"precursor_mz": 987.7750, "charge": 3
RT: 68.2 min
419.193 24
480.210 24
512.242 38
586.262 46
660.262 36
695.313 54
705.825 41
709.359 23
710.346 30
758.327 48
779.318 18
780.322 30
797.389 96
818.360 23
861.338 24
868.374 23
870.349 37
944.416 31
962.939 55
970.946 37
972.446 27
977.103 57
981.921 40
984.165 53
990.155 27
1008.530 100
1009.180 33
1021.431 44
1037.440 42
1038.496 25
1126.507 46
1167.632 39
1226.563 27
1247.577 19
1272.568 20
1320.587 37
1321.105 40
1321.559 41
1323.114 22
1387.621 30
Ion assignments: {"695.313": "y12^2+", "1021.431": "b10", "1320.587": "y23^2+", "970.946": "y16^2+", "660.262": "b7-18", "1226.563": "y11", "1038.496": "y9", "419.193": "b4", "480.210": "int. YTSQ", "709.359": "y6", "779.318": "b8"}
Ranking: {"SSFPSN(deam)GTELPQYYYTSQNSTFDQAK": "80%"}

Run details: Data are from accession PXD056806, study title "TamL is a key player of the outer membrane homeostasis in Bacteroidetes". Sample organism: Flavobacterium johnsoniae. Sample conditions: medium: CYE medium. The protease used was trypsin. Acquired on timsTOF Pro.